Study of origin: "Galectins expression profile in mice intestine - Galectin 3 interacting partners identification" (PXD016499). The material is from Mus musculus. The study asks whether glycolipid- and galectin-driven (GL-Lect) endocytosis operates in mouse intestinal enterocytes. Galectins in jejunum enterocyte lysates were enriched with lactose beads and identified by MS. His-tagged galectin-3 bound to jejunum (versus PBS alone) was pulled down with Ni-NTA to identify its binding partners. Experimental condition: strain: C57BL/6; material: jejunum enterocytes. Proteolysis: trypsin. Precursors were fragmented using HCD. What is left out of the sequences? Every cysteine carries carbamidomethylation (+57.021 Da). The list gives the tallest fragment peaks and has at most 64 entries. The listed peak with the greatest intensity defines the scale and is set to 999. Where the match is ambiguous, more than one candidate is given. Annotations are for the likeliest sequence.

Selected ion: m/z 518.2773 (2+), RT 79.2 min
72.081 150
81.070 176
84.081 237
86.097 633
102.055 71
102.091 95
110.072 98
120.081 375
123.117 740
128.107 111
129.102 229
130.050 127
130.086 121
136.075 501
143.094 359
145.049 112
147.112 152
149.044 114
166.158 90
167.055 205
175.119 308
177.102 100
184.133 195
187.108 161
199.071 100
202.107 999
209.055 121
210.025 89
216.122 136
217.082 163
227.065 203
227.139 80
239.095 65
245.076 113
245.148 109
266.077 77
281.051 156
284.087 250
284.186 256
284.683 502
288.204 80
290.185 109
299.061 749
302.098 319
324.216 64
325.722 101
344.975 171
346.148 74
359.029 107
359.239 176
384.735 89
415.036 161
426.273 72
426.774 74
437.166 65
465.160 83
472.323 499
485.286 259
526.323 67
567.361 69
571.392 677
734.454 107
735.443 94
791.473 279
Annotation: 175.119: y_1, 288.204: y_2, 359.239: y_3, 472.323: y_4, 571.392: y_5, 734.454: y_6, 791.473: y_7, 245.076: b_2, 302.098: b_3, 465.160: b_4, 227.065: b_2-H2O, 284.087: b_3-H2O, 130.050: a_1, 217.082: a_2, 437.166: a_4, 72.081: imm(V), 86.097: imm(L/I), 136.075: imm(Y)
Candidates, best first:
#1 (ac)-DSGYVIALR (75%)
Observed mass: 1034.540 Da